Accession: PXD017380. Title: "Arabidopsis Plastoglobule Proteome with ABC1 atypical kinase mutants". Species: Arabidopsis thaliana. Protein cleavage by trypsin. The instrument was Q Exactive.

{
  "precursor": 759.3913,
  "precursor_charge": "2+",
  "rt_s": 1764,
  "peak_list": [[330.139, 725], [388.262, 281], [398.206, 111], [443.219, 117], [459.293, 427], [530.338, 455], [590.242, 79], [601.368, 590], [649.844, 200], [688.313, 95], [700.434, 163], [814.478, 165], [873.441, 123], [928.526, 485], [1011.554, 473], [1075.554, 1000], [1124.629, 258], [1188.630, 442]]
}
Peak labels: 388.262 [y3 +IQK], 459.293 [y4 +A], 530.338 [y5 +A], 601.368 [y6 +A], 700.434 [y7 +V], 814.478 [y8 +N], 928.526 [y9 +N], 1075.554 [y10 +M(+15.99)], 1188.630 [y11 +I], 330.139 [b3 +SNQ], 443.219 [b4 +I], 1011.554 [y10-CH4SO]
Best hit: SNQIM(+15.99)NNVAAAIQK, 0.99
PTMs: oxidation on M5
Calculated monoisotopic mass: 1516.7668 Da
Measured neutral mass: 1516.768 Da